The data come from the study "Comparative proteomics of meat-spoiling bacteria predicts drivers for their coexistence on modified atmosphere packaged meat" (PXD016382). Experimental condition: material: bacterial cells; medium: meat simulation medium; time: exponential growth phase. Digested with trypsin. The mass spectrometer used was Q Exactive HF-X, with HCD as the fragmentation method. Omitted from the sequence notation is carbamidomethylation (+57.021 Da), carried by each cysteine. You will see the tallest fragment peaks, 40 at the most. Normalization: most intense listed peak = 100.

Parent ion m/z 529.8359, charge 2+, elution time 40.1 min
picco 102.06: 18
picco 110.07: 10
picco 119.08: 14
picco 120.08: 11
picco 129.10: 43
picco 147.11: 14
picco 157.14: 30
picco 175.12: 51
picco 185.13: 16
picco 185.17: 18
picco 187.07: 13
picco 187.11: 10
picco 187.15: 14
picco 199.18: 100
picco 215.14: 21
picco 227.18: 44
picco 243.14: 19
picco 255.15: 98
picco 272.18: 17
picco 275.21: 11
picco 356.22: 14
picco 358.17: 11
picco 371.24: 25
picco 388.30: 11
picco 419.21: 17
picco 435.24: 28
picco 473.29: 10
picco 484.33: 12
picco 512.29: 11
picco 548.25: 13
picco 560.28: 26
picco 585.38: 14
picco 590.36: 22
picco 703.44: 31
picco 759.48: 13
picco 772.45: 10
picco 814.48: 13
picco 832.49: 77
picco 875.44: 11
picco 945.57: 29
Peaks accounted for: {"a2": 199.18, "y7": 832.49, "b2": 227.18, "y1-H2O": 129.10, "y6": 703.44, "y8": 945.57, "y5": 590.36, "imm E": 102.06, "y1": 147.11, "b3": 356.22, "y7-H2O": 814.48, "y3": 388.30, "y2": 275.21, "y8++": 473.29}
Leading candidate: ILEISDLKK (99%)
Modifications: none
Molecular formula: C48H87N11O15
Monoisotopic mass: 1057.6383 Da
Precursor error: +17.9 ppm
Bond coverage: 7 of 8
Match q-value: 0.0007
Residues the ladder does not order: S5-D6